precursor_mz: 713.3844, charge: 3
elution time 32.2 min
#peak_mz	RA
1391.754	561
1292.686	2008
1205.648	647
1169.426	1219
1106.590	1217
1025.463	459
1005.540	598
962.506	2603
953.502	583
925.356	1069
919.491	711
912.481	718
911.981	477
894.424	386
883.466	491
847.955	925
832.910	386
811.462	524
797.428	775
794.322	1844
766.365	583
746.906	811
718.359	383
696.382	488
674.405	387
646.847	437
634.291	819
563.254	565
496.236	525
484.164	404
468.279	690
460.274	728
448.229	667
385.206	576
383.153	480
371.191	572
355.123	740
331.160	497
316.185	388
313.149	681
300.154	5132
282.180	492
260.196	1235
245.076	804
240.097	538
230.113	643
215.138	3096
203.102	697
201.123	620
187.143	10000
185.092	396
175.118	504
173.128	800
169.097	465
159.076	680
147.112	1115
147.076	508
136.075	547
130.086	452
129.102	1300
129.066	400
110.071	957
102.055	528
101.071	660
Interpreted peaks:
- 147.112: y1
- 460.274: y4
- 674.405: y6
- 811.462: y7
- 1005.540: y9
- 1106.590: y10
- 1205.648: y11
- 1292.686: y12
- 646.847: y12++
- 1391.754: y13
- 696.382: y13++
- 746.906: y14++
- 797.428: y15++
- 847.955: y16++
- 883.466: y17++
- 911.981: y18++
- 962.506: y19++
- 215.138: b2
- 316.185: b3
- 129.102: y1-H2O
- 130.086: y1-NH3
- 953.502: y19-H2O++
- 187.143: a2
- 101.071: int. GA-CO
- 129.066: int. GA
- 159.076: int. TG
- 173.128: int. TV-CO
- 185.092: int. TT-H2O
- 201.123: int. TV
- 203.102: int. TT
- 230.113: int. TGA
- 331.160: int. TGAT
- 110.071: imm H
- 912.481: y18++ isotope
Candidate peptides:
* TITGATTTVSVTGHHTIAE(me)VK | toss-up
Observed mass: 2137.131 Da

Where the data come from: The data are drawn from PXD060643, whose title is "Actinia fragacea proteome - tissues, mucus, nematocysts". organism=Actinia fragacea. Conditions of this sample: extract: SDT buffer protein extract, trypsin digest. Proteins were digested with trypsin. Precursors were fragmented using HCD; instrument: Q Exactive HF.